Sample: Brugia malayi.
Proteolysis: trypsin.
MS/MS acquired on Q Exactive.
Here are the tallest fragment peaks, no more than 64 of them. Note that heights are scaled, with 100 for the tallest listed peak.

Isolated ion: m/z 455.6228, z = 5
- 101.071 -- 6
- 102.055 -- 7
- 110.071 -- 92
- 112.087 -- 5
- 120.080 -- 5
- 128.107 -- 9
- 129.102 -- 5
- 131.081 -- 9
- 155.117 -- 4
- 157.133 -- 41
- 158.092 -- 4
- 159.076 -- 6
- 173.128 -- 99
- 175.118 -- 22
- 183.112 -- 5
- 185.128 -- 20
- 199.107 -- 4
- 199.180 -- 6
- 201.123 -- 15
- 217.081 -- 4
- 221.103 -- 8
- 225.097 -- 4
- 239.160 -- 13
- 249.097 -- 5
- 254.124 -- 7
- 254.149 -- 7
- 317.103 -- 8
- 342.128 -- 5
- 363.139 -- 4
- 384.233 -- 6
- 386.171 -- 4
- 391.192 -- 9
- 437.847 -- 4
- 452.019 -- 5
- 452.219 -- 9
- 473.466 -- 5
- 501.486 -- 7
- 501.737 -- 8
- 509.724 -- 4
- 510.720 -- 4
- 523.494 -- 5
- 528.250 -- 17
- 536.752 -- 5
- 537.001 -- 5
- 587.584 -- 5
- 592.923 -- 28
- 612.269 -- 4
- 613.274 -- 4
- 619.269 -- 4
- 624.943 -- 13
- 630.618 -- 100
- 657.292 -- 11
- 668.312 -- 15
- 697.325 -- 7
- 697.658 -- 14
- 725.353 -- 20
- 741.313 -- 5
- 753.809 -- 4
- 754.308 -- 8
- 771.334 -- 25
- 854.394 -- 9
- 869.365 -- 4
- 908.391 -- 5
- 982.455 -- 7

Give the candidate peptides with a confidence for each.
1. LASILNRPEDEQHNEHSER: secure, 99%

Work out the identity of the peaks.
101.07: Q immonium; 102.06: E immonium; 110.07: H immonium; 112.09: R-NH3 immonium; 131.08: int. AS-CO; 157.13: a2; 158.09: y1-NH3; 159.08: int. AS; 173.13: int. SI-CO; 175.12: y1; 183.11: int. SI-H2O; 185.13: b2; 201.12: int. SI; 217.08: int. SE; 225.10: int. HS; 254.15: b3-H2O; 342.13: int. PED; 384.23: int. LNR; 386.17: y6²⁺; 391.19: y3; 452.02: prec-H2O⁵⁺; 452.22: prec-NH3⁵⁺; 509.72: y8-H2O²⁺; 528.25: y4; 592.92: y14³⁺; 630.62: y15³⁺; 657.29: y5; 668.31: y16³⁺; 697.33: y17³⁺; 697.66: y17³⁺ isotope; 753.81: y12²⁺; 754.31: y6-NH3; 771.33: y6; 908.39: y7